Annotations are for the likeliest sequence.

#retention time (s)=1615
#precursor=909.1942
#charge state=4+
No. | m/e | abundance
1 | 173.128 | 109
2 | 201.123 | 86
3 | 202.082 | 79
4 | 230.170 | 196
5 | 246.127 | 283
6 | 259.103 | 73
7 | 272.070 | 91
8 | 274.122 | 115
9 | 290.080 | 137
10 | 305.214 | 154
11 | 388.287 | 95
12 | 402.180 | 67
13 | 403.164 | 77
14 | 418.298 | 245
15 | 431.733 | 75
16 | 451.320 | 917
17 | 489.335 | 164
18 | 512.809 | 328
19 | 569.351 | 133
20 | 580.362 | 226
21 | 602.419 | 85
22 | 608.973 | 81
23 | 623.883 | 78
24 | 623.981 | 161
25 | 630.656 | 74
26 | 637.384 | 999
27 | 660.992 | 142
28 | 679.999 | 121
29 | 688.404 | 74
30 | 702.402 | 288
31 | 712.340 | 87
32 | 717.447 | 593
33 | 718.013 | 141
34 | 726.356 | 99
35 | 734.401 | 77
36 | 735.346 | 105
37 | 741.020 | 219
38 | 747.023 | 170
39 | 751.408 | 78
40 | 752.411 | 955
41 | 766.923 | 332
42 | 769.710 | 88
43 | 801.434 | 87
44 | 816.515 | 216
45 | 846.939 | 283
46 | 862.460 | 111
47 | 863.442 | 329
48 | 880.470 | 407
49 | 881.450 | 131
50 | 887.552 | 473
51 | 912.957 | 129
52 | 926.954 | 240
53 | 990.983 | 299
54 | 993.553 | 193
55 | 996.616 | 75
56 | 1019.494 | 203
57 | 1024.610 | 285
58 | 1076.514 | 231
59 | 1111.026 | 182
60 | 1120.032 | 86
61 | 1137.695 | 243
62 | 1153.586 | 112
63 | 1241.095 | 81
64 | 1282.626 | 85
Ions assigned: 451.320 is y1 +K[TMTpro], 580.362 is y2 +E, 637.384 is y3 +G, 752.411 is y4 +D, 880.470 is y5 +Q, 993.553 is y6 +L, 1153.586 is y7 +C[Carbamidomethyl], 1282.626 is y8 +E, 418.298 is b1 +[TMTpro]-L, 489.335 is b2 +A, 602.419 is b3 +L, 717.447 is b4 +D, 816.515 is b5 +V, 887.552 is b6 +A, 1024.610 is b7 +H, 512.809 is b7++, 1137.695 is b8 +I, 569.351 is b8++, 702.402 is b10++ +HE, 766.923 is b11++ +E, 846.939 is b12++ +C[Carbamidomethyl], 926.954 is b13++ +C[Carbamidomethyl], 990.983 is b14++ +Q, 660.992 is b14+++, 1019.494 is b15++ +G, 679.999 is b15+++, 1076.514 is b16++ +N, 718.013 is b16+++, 1120.032 is b17++ +S, 747.023 is b17+++, 1241.095 is b19++ +LE, 734.401 is y4-H2O, 862.460 is y5-H2O, 863.442 is y5-NH3, 431.733 is y5-H2O++, 1111.026 is b17-H2O++, 996.616 is a7, 173.128 is SL-CO internal, 201.123 is SL internal, 202.082 is NS internal, 246.127 is C[Carbamidomethyl]L-CO internal, 259.103 is GNS internal, 272.070 is EC[Carbamidomethyl]-H2O internal, 274.122 is C[Carbamidomethyl]L internal, 290.080 is EC[Carbamidomethyl] internal, 402.180 is C[Carbamidomethyl]LQ internal, 403.164 is LEC[Carbamidomethyl] internal, 305.214 is tag ion
Assignment: [TMTpro]-LALDVAHIHEEC[Carbamidomethyl]C[Carbamidomethyl]QGNSLEC[Carbamidomethyl]LQDGEK[TMTpro]
Confidence in the match: 99%
PTMs: a TMTpro tag on the N-terminus, carbamidomethylation on C12, carbamidomethylation on C13, carbamidomethylation on C20 and a TMTpro tag on K26
Calculated monoisotopic mass: 3632.7518 Da
Error: -1.1 ppm
Explained intensity: 86%
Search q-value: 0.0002
Taxon: Mus musculus
Stretches of unproven order: H9-E10

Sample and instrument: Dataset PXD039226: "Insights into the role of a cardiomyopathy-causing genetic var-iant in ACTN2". Derived from Mus musculus. Recorded for this sample: strain: C57BL/6J; material: embryonic heart ventricle; time: embryonic day 15.5; multiplexed genotypes: wild type and homozygous Actn2 p.Met228Thr (6 each). Cleavage enzyme: trypsin. The instrument was Q Exactive HF.